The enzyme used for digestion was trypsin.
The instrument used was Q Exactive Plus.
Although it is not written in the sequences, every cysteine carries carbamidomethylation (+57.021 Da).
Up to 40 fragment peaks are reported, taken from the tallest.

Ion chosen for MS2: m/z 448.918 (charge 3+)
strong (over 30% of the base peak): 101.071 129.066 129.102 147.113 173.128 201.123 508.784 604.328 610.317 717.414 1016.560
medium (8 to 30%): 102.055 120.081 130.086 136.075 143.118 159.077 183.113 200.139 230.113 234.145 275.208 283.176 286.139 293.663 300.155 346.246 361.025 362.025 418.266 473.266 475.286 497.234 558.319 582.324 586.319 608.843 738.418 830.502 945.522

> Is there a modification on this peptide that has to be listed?
No, nothing to report.

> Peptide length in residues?
13 residues long.

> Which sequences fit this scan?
{"GATVADLLEEAKK": "almost certain"}

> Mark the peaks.
101.071 = a2, 102.055 = Imm-E, 129.066 = b2, 129.102 = y1-18, 130.086 = y1-17, 147.113 = y1, 173.128 = TV-28 internal, 183.113 = TV-18 internal, 200.139 = AK internal, 201.123 = TV internal, 230.113 = b3, 275.208 = y2, 286.139 = VAD internal, 293.663 = y5-18^2, 300.155 = ADL internal, 346.246 = y3, 473.266 = y8^2, 475.286 = y4, 497.234 = b6-18, 508.784 = y9^2, 558.319 = y10^2, 586.319 = y5-18, 604.328 = y5, 608.843 = y11^2, 610.317 = b7-18, 717.414 = y6, 830.502 = y7, 945.522 = y8, 1016.560 = y9

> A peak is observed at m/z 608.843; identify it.
For m/z 608.843, the assignment is y11^2: the last 11 residues (TVADLLEEAKK), charge 2+.

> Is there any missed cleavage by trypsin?
Cleavage did not occur after K12; the total is 1.

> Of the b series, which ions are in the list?
b2 and b3.

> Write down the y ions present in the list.
y1, y2, y3, y4, y5, y6, y7, y8, y9, y10 and y11.